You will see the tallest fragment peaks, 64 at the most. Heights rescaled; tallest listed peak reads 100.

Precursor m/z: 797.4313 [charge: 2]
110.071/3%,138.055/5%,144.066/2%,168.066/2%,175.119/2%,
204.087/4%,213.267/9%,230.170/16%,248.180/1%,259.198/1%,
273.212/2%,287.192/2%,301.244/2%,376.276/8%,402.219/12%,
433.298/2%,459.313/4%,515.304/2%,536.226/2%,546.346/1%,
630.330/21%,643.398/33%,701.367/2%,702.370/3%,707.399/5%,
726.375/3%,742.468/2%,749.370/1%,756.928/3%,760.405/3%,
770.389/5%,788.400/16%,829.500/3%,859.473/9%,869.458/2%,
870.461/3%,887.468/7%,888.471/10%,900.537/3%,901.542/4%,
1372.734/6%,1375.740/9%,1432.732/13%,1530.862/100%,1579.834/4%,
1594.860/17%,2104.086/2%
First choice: [+229.1629]-GDLDASVPSM[+15.9949]K[+229.1629] (0.99)
Mods: a TMT 6/10/11-plex tag on the N-terminus, oxidation on M10 and a TMT 6/10/11-plex tag on K11; Theoretical neutral mass: 1592.8486 Da; Mass error: -0.3 ppm; Organism: Homo sapiens; Neutral mass: 1592.848 Da
What each peak is:
ion	m/z
y1	376.276
y4	707.399
b1	287.192
b2	402.219
b3	515.304
b4	630.330
b5	701.367
b6	788.400
b7	887.468
y2-CH4SO	459.313
y3-CH4SO	546.346
y4-CH4SO	643.398
y5-CH4SO	742.468
y6-CH4SO	829.500
y7-CH4SO	900.537
b6-H2O	770.389
b7-H2O	869.458
a1	259.198
a6	760.405
a7	859.473
whole tag	230.170

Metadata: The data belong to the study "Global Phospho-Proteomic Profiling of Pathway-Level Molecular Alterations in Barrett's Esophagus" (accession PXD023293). The sample derives from Homo sapiens. Recorded for this sample: material: esophageal biopsy; multiplexed: Barrett's esophagus, paired adjacent normal and non-Barrett's control biopsies. Peptides were generated by digestion with trypsin. What were the spectra measured on? Q Exactive HF-X. Fragment peaks have been charge-reduced to 1+ wherever their charge could be determined.